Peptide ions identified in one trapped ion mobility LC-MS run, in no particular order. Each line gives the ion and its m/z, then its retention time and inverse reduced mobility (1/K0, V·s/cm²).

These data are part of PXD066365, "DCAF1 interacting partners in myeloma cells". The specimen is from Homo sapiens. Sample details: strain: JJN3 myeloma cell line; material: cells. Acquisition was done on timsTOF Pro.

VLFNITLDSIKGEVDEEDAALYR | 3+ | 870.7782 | 106.7 min | 0.980
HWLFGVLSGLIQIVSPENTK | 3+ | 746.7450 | 117.2 min | 1.003
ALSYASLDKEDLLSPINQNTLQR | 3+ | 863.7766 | 92.0 min | 0.956
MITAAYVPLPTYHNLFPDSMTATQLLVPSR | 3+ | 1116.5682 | 109.6 min | 1.114
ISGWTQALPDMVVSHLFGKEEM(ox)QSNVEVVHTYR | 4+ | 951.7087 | 102.0 min | 1.094
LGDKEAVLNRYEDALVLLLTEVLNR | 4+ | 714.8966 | 118.7 min | 0.969
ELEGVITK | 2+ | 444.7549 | 45.0 min | 0.796
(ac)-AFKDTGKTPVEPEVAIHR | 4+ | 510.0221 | 61.0 min | 0.827
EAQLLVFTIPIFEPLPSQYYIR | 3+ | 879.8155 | 118.6 min | 0.993
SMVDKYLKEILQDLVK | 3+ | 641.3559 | 111.4 min | 0.877
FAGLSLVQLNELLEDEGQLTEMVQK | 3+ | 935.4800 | 116.0 min | 1.098
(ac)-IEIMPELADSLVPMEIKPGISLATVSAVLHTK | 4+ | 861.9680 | 110.8 min | 1.031
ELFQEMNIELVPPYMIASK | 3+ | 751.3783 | 110.1 min | 0.902
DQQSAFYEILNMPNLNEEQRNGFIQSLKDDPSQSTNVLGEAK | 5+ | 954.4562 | 107.4 min | 1.120
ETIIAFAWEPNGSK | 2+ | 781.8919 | 93.6 min | 1.019
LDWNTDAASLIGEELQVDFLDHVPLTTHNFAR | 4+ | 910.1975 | 114.2 min | 1.088
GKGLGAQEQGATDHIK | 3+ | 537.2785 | 32.9 min | 0.823
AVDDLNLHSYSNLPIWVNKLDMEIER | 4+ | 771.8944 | 104.7 min | 1.000
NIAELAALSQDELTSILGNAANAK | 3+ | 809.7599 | 114.6 min | 1.041
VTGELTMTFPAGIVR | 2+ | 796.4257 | 94.0 min | 1.022
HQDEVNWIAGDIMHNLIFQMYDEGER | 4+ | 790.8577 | 112.4 min | 0.967
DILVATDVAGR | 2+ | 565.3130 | 66.9 min | 0.883
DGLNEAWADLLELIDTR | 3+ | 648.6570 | 118.9 min | 0.889
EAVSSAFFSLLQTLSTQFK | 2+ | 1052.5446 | 118.9 min | 1.234
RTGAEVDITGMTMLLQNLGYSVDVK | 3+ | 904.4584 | 111.1 min | 0.994
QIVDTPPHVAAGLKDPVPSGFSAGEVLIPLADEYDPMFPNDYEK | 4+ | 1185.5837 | 109.1 min | 1.036
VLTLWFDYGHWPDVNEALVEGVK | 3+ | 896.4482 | 110.3 min | 0.988
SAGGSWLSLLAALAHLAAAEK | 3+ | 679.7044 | 117.6 min | 0.945
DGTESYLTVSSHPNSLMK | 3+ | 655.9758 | 70.4 min | 0.910
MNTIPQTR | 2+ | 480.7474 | 55.1 min | 0.792
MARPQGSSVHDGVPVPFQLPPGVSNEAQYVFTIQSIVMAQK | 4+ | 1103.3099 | 112.0 min | 1.050
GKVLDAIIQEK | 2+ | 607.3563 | 57.7 min | 0.921
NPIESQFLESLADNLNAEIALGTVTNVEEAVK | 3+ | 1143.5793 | 118.7 min | 1.317
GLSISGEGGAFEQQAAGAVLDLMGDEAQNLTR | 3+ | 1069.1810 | 116.1 min | 1.075
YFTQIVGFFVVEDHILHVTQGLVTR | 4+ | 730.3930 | 115.0 min | 0.928
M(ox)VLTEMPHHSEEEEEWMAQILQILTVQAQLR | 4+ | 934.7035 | 113.8 min | 1.069
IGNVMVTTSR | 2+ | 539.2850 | 44.8 min | 0.825
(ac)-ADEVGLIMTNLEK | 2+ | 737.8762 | 79.6 min | 1.050
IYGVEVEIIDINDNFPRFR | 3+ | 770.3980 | 114.1 min | 0.927
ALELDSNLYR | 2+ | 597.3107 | 70.1 min | 0.904
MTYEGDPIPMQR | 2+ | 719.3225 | 65.6 min | 0.950
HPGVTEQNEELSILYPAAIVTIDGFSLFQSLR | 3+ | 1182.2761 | 118.8 min | 1.356
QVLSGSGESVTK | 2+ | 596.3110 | 37.2 min | 0.884
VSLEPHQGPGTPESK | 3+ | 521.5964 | 38.6 min | 0.770
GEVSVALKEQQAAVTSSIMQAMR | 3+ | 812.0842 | 96.3 min | 1.065
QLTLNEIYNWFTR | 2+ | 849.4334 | 111.8 min | 1.079
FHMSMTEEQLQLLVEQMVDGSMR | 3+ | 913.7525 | 112.9 min | 0.966
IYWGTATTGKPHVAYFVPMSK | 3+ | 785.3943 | 81.0 min | 0.981
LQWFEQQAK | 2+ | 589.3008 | 63.8 min | 0.885
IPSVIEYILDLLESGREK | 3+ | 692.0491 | 118.8 min | 0.935
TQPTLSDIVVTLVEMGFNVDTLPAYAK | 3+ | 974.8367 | 119.1 min | 1.145
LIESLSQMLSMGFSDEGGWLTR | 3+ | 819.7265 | 115.2 min | 0.955
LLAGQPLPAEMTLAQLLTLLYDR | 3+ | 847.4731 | 119.0 min | 1.083
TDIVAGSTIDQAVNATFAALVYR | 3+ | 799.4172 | 114.3 min | 1.041
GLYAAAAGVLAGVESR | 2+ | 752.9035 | 95.8 min | 1.008
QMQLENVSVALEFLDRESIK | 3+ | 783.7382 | 105.9 min | 1.014
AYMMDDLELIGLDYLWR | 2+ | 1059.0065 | 117.9 min | 1.208
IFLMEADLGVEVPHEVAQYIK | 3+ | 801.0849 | 107.1 min | 1.072
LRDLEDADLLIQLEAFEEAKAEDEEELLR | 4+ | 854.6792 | 110.3 min | 1.039
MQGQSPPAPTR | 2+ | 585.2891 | 32.5 min | 0.861
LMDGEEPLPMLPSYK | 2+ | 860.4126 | 93.3 min | 1.065